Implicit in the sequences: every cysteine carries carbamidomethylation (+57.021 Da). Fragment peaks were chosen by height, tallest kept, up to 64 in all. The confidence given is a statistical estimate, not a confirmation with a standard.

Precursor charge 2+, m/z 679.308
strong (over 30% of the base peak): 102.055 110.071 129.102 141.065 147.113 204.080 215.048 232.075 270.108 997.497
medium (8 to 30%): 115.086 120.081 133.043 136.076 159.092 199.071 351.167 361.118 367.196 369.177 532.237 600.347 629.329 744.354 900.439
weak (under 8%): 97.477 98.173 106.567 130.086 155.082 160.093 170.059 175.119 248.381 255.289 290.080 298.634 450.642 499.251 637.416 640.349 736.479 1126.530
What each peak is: no assignments
Candidates: unassigned

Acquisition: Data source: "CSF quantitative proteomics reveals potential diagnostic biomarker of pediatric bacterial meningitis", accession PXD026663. Taxon: Homo sapiens. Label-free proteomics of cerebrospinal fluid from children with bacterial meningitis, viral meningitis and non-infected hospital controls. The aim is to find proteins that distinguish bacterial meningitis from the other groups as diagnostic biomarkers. Conditions of this sample: material: cerebrospinal fluid. Digestion protease: trypsin. MS used: Q Exactive. Peaks come from MaxQuant's processed lists, in which most multiply charged fragments are given as 1+.